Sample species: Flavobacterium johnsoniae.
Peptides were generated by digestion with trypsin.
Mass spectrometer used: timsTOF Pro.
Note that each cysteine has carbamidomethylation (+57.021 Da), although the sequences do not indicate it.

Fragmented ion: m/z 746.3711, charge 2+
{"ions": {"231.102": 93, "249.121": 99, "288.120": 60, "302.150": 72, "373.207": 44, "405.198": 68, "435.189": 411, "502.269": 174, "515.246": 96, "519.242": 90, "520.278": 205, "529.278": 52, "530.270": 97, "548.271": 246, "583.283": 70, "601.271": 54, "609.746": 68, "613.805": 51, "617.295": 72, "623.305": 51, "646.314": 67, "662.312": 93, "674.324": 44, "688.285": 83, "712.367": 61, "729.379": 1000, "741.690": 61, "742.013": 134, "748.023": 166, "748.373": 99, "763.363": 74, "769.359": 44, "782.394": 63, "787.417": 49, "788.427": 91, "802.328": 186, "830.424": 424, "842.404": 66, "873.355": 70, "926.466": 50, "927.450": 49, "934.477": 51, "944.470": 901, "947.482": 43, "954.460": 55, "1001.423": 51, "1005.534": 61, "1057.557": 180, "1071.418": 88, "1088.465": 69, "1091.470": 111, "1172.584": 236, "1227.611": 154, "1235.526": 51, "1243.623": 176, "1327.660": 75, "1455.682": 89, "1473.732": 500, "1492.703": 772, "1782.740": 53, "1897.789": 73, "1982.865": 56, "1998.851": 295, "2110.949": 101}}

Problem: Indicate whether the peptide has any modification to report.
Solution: None.

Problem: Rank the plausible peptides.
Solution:
- FTADINTPLNEEK: firm

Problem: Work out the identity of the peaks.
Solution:
y6	729.38
y8	944.47
y7	830.42
b4	435.19
b5	548.27
y10	1172.58
y9-H2O++	520.28
y9	1057.56
y11	1243.62
b2	249.12
b5-H2O	530.27
b6	662.31
y4	519.24
y12-NH3	1327.66
b7	763.36
b3-H2O	302.15
y3	405.20
b8-H2O	842.40
internal-TAD	288.12
y9++	529.28
y11-NH3++	613.81
y8-H2O	926.47
y8-NH3	927.45
Probable co-eluting peptide: KLTDSEIFAFSQANSEHCR/3 at m/z 747.35, with y5 688.29, b7 787.42, y6 802.33, y8 1001.42, y10 1235.53, y17 1998.85